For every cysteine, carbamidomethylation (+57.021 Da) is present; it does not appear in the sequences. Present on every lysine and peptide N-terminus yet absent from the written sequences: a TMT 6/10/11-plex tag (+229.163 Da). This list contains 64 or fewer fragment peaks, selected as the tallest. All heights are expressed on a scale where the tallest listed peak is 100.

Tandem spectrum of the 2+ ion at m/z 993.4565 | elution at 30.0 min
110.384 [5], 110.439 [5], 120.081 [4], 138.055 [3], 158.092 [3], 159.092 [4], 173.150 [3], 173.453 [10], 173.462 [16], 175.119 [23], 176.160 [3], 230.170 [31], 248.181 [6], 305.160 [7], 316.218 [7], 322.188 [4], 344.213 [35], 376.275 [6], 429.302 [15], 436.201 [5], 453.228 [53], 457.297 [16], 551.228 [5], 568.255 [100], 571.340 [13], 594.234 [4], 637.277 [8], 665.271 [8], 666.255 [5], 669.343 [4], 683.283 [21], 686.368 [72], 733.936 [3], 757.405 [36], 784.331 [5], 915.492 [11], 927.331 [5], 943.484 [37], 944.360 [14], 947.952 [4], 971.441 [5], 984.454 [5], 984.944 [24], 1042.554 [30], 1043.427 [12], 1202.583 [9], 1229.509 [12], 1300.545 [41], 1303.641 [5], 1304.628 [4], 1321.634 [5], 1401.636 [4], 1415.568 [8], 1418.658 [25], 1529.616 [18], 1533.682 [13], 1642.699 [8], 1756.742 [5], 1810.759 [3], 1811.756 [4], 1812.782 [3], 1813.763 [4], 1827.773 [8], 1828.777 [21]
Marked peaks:
| m/z | ion |
|---|---|
| 175.119 | y1 |
| 322.188 | y2 |
| 453.228 | y3 |
| 568.255 | y4 |
| 683.283 | y5 |
| 784.331 | y6 |
| 944.360 | y7 |
| 1043.427 | y8 |
| 1229.509 | y9 |
| 1300.545 | y10 |
| 1415.568 | y11 |
| 1529.616 | y12 |
| 1642.699 | y13 |
| 344.213 | b1 |
| 457.297 | b2 |
| 571.340 | b3 |
| 686.368 | b4 |
| 757.405 | b5 |
| 943.484 | b6 |
| 1042.554 | b7 |
| 1202.583 | b8 |
| 1303.641 | b9 |
| 1418.658 | b10 |
| 1533.682 | b11 |
| 158.092 | y1-NH3 |
| 305.160 | y2-NH3 |
| 436.201 | y3-NH3 |
| 551.228 | y4-NH3 |
| 665.271 | y5-H2O |
| 666.255 | y5-NH3 |
| 927.331 | y7-NH3 |
| 669.343 | b4-NH3 |
| 1401.636 | b10-NH3 |
| 316.218 | a1 |
| 429.302 | a2 |
| 915.492 | a6 |
| 984.454 | precursor-H2O^2+ |
| 984.944 | precursor-NH3^2+ |
| 120.081 | F immonium |
| 159.092 | W immonium |
| 230.170 | cleaved tag |
Sequences that fit:
- NINDAWVCTN(deam)DMFR [secure]
Modified residues: deamidation on N10
Precursor mass error: +0.5 ppm
Matched intensity: 84%
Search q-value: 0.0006
From protein: Nuclear transport factor 2 (NUTF2, P61970)
Precursor neutral mass: 1984.898 Da

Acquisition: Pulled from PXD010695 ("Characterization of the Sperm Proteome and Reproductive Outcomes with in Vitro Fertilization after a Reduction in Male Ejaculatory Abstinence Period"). Sample: Homo sapiens. Sample conditions: material: sperm from semen; clinical group: normal. Cleavage enzyme: trypsin. Instrument: Orbitrap Fusion (fragmentation by HCD).